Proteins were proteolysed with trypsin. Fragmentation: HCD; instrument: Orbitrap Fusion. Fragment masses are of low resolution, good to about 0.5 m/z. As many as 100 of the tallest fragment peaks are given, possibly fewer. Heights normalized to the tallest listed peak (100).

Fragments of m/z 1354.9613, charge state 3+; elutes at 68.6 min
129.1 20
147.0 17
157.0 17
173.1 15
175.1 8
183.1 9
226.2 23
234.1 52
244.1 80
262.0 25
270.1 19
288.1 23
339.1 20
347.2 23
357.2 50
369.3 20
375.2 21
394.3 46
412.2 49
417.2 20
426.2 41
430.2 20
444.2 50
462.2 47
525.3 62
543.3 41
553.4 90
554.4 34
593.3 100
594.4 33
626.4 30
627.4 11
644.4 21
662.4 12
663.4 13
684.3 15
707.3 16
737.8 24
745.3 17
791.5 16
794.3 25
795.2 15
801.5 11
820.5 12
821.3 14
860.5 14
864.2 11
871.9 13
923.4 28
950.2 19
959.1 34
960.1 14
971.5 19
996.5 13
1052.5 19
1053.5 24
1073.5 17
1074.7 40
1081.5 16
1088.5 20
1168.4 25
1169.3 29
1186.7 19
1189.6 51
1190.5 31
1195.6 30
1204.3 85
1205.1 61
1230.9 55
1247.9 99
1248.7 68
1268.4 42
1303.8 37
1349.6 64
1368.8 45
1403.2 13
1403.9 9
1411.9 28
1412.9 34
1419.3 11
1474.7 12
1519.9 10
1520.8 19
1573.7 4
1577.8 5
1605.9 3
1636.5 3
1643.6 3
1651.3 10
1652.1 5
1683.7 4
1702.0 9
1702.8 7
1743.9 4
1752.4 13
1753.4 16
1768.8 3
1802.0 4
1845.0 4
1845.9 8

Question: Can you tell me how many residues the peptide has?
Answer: Residues: 37.

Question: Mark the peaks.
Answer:
593.3: y5
707.3: y6
794.3: y7
923.4: y8
1052.5: y9
1189.6: y10
1204.3: y21++
1247.9: y22++
1411.9: y25++
1519.9: y27++
1168.4: y31+++
1845.0: y33++
175.1: b2
262.0: b3
375.2: b4
462.2: b5
662.4: b7
959.1: b18++
129.1: y1-H2O
1683.7: y15-H2O
157.0: b2-H2O
244.1: b3-H2O
357.2: b4-H2O
444.2: b5-H2O
543.3: b6-H2O
644.4: b7-H2O
745.3: b8-H2O
860.5: b9-H2O
347.2: a4
147.0: y1 or a2
234.1: y2 or a3
594.4: y5 M+1
795.2: y7 M+1
1190.5: y10 M+1

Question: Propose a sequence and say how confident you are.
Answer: SSSLSVTTDFSESLQSPYTESKEVNGIHEESNPFDSK
Confidence in the match: almost certain, 99%